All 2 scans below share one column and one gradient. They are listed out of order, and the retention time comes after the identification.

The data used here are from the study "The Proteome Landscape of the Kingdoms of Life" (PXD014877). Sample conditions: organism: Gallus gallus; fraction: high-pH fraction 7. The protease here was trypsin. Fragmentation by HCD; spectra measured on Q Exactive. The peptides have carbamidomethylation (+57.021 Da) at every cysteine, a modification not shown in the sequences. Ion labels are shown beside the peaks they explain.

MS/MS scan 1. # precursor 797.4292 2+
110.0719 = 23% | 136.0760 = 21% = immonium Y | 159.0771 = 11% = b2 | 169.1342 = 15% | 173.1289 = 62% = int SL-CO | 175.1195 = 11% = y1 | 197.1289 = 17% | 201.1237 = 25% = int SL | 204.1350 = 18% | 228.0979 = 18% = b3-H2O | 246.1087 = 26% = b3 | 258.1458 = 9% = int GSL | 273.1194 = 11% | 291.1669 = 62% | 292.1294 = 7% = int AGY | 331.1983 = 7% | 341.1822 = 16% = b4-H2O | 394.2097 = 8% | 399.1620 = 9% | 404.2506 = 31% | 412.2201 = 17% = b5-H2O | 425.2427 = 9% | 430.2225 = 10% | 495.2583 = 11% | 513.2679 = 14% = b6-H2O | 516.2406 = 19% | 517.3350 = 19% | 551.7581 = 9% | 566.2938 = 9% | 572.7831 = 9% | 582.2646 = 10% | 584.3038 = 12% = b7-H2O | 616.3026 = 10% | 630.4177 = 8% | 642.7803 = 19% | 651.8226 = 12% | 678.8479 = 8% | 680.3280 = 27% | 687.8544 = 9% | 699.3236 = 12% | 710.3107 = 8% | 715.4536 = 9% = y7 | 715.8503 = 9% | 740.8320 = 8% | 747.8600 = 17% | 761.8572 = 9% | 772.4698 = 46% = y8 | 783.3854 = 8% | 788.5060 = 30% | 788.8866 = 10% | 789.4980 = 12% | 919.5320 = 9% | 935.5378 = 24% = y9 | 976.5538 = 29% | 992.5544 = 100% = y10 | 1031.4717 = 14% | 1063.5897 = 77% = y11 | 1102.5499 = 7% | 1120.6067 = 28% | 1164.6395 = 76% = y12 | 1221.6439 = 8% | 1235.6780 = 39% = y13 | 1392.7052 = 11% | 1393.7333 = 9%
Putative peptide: TGSLATAGYGTALGVVR (firm)
Elution time: 121.6 minutes

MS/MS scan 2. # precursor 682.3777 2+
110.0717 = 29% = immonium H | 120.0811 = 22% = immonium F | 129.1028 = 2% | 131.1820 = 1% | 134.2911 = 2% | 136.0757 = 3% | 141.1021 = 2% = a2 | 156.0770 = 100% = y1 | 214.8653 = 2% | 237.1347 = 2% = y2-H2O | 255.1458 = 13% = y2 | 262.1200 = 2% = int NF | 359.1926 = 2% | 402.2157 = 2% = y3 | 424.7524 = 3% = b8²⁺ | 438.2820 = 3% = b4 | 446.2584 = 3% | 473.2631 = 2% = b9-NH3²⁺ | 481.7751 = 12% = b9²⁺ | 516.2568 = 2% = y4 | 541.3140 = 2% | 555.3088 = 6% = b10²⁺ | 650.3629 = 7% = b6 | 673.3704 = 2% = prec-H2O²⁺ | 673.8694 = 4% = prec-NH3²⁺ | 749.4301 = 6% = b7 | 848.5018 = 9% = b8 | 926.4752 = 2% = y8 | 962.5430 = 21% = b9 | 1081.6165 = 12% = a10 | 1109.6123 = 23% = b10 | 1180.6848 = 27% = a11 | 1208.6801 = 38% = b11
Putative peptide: APIRPDVVNFVH (firm)
Elution time: 111.2 minutes